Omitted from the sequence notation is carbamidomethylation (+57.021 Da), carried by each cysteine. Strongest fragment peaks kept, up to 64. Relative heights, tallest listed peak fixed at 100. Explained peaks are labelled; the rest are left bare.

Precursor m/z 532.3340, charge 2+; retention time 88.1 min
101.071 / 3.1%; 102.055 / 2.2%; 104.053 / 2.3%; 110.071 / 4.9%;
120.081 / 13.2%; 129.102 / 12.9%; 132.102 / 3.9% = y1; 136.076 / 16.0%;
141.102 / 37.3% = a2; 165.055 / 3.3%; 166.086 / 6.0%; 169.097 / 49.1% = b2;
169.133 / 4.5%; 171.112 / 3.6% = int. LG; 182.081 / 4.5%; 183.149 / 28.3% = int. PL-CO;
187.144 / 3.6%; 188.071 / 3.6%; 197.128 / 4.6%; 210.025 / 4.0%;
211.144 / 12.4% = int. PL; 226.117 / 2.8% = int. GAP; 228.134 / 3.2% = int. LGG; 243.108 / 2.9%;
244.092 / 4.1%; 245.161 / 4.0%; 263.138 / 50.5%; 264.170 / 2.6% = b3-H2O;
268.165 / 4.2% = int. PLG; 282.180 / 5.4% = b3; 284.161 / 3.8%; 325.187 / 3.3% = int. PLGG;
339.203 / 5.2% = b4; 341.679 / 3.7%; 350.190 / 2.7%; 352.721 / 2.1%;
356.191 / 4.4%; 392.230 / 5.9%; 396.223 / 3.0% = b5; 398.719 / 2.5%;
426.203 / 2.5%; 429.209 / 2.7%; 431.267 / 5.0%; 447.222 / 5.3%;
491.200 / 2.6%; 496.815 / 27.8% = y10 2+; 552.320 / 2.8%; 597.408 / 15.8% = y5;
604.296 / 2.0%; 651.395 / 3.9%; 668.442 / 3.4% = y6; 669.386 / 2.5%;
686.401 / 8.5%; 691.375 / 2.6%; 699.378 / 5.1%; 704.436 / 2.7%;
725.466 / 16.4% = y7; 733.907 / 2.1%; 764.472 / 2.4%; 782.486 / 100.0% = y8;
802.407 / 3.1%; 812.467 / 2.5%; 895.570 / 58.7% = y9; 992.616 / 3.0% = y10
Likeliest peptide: APLGGAPRLVL - 0.99
Mass error: -1.4 ppm
Bond coverage: 7 of 10
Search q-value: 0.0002
Source protein: Phosphomevalonate kinase (PMVK, Q15126)
Position in protein: 2-12
Organism: Homo sapiens
Observed mass: 1062.653 Da
Order not shown by the fragments: P7-V10

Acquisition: The sample was taken from Homo sapiens. Experimental condition: material: prefrontal cortex, sarkosyl-insoluble filament extract; clinical group: FTLD-TDP type C; extract: sarkosyl-insoluble, chymotrypsin digest; fraction: 1. Proteins were proteolysed with chymotrypsin. The measurements used Q Exactive Plus as the mass spectrometer and HCD for fragmentation.